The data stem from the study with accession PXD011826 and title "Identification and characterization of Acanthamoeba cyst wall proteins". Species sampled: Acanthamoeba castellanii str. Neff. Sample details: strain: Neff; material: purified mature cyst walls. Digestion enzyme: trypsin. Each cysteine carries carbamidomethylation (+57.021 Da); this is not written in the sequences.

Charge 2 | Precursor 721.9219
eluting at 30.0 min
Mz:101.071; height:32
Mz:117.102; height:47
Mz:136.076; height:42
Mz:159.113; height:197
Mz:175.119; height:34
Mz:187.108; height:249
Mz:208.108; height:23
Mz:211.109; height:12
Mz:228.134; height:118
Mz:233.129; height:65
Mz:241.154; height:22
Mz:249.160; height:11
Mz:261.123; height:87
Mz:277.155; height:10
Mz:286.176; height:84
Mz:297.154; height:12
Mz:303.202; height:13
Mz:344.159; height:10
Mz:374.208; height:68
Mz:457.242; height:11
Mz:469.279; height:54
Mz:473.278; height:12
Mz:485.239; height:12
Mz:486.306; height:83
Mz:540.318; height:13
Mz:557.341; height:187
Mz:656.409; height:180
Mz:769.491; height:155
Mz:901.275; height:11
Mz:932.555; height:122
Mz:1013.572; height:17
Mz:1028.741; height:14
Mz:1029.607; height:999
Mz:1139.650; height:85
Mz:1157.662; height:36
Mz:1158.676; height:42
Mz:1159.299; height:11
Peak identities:
* 175.119 = y1 +R
* 486.306 = y4 +PTL
* 557.341 = y5 +A
* 656.409 = y6 +V
* 769.491 = y7 +L
* 932.555 = y8 +Y
* 1029.607 = y9 +P
* 1157.662 = y10 +Q
* 187.108 = b2 +SV
* 286.176 = b3 +V
* 469.279 = y4-NH3
* 540.318 = y5-NH3
* 1139.650 = y10-H2O
* 159.113 = a2
* 228.134 = int. VQ
* 233.129 = int. PY-CO
* 249.160 = int. YL-CO
* 261.123 = int. PY
* 277.155 = int. YL
* 374.208 = int. PYL
* 473.278 = int. PYLV
* 101.071 = Q immonium
* 136.076 = Y immonium
Best match: SVVQPYLVAPTLR
P(correct): 0.99
Elemental formula: C67H111N17O18; Monoisotopic mass: 1441.8293 Da; Precursor mass error: -0.0 ppm; Backbone bonds with an ion: 9 of 12; Source protein: Uncharacterized protein (ACA1_174580, L8HHV7)